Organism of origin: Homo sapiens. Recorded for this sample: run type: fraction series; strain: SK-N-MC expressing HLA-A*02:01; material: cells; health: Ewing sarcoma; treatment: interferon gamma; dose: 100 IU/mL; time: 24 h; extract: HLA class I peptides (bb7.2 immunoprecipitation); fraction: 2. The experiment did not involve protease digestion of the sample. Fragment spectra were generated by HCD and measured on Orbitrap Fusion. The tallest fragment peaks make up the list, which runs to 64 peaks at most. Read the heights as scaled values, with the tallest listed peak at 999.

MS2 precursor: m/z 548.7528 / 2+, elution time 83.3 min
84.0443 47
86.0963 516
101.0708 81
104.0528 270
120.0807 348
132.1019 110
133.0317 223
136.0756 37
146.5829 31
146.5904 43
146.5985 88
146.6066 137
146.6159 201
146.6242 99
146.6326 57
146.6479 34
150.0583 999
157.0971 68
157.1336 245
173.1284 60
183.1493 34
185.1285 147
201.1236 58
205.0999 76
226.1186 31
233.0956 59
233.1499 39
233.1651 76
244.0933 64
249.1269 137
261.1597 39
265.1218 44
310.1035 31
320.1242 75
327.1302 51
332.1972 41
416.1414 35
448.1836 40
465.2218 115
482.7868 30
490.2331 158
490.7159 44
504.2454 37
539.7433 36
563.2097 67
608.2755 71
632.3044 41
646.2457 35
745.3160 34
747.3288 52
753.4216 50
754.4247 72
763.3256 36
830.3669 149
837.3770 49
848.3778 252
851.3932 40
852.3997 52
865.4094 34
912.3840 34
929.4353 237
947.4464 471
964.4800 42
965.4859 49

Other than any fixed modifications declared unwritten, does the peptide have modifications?
No modification to report.

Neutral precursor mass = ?
Subtract 1.00728 from the m/z and multiply the result by 2: 1095.491 Da.

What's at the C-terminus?
Methionine, symbol M.

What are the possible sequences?
ALFGDQDTVM
Match probability: 99%
Runners-up: none found

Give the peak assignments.
150.0583 = y1 | 86.0963 = immonium L/I | 947.4464 = b9 | 120.0807 = immonium F | 104.0528 = immonium M | 848.3778 = b8 | 157.1336 = a2 | 929.4353 = b9-H2O | 830.3669 = b8-H2O | 185.1285 = b2 | 249.1269 = y2 | 101.0708 = immonium Q | 233.1651 = int. LF-CO | 320.1242 = int. FGD | 244.0933 = int. DQ | 173.1284 = int. TV-CO | 201.1236 = int. TV | 747.3288 = b7 | 84.0443 = immonium Q-NH3 | 632.3044 = b6 | 332.1972 = b3 | 448.1836 = int. FGDQ | 261.1597 = int. LF | 504.2454 = b5 | 539.7433 = prec-H2O(2+) | 416.1414 = int. GDQD | 912.3840 = y8

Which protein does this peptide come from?
Transcription factor SOX-6 (SOX6, P35712), residues 488 to 497.

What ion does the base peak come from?
m/z 150.0583 represents y1, namely the last residue (M), charge 1+.

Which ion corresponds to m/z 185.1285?
The peak at m/z 185.1285 comes from b2, that is, the first 2 residues (AL), charge 1+.